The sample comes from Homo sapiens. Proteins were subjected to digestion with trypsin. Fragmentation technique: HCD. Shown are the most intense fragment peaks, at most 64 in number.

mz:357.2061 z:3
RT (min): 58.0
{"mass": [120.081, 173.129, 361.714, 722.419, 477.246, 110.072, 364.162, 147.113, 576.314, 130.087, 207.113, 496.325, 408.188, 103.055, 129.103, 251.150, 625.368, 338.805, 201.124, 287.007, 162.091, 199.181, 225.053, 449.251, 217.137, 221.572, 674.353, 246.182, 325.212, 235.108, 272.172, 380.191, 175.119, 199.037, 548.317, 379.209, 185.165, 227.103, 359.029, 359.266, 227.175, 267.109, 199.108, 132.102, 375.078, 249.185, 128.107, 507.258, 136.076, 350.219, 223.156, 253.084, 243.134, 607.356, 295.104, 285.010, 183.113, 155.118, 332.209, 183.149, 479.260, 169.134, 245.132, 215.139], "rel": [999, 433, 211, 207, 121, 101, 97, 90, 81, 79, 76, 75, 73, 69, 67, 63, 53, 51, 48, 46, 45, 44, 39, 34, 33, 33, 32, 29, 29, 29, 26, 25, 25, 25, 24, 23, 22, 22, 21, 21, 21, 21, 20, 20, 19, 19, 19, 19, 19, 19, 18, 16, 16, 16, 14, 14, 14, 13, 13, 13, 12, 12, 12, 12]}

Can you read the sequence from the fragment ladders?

Given a precursor m/z of 357.2061 and a charge of 3+, the neutral mass equals 1068.596 Da.

Reading the y ions from the C-terminus, with water plus a proton (19.018) as the start:
y1 147.113: +128.095 = K
y2 246.182: +99.069 = V
y3 359.266: +113.084 = L/I
y4 496.325: +137.059 = H
y5 625.368: +129.043 = E
y6 722.419: +97.051 = P
The gap from the last y ion to the whole peptide (MH+) is 347.18, which corresponds to a gap, not read here

These singly charged ions give only part of the sequence: [347.18]PEHLVK. Mass does not tell L from I, so L stands for either.

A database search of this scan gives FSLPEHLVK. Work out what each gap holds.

347.18: FSL, 347.185 by calculation
Calculated mass 1068.597 Da; observed 1068.596 Da.

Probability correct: 0.99
Peak assignments: 147.11 [y1]; 246.18 [y2]; 359.27 [y3]; 496.33 [y4]; 625.37 [y5]; 722.42 [y6]; 361.71 [y6^2+]; 235.11 [b2]; 129.10 [y1-H2O]; 130.09 [y1-NH3]; 607.36 [y5-H2O]; 207.11 [a2]; 173.13 [SL-CO internal]; 183.11 [SL-H2O internal]; 199.11 [PE-CO internal]; 201.12 [SL internal]; 223.16 [HL-CO internal]; 227.10 [PE internal]; 251.15 [HL internal]; 267.11 [EH internal]; 350.22 [HLV internal]; 364.16 [PEH internal]; 380.19 [EHL internal]; 477.25 [LPEH internal]; 479.26 [EHLV internal]; 576.31 [PEHLV internal]; 110.07 [imm(H)]; 120.08 [imm(F)]